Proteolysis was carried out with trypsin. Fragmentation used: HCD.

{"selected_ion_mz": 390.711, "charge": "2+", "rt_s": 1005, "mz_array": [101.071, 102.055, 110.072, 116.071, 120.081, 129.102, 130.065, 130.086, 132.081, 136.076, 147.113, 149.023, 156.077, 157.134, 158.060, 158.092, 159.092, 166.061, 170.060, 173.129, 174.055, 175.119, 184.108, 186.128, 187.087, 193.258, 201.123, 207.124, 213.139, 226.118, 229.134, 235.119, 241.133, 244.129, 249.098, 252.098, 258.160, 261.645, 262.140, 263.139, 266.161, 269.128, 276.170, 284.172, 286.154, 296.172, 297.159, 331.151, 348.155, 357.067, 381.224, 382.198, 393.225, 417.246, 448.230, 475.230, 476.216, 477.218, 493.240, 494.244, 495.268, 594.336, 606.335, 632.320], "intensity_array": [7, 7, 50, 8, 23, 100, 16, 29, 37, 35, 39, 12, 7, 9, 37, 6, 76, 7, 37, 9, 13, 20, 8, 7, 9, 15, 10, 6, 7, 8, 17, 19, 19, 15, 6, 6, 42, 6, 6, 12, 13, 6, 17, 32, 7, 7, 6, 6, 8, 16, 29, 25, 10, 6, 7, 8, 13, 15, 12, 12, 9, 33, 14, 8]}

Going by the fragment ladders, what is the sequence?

The precursor is at m/z 390.711, its charge is 2+, and its neutral mass is 779.407 Da.

Beginning at water plus a proton (19.018), read the y ions from the C-terminus:
y1 147.113: +128.095 = K
y2 284.172: +137.059 = H
y3 381.224: +97.052 = P
y4 495.268: +114.044 = N
y5 594.336: +99.068 = V
From the last y ion to the intact peptide (MH+): 186.08 = W

Spectrum assigned to WVNPHK (calc. 779.408 Da).

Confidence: confident, 99%
Fragment annotation:
- 110.072: imm. H
- 129.102: y1-H2O
- 130.086: y1-NH3
- 147.113: y1
- 159.092: imm. W
- 258.160: a2
- 266.161: y2-H2O
- 284.172: y2
- 286.154: b2
- 381.224: y3
- 382.198: prec-NH3²⁺
- 448.230: internal VNPH
- 495.268: y4
- 594.336: y5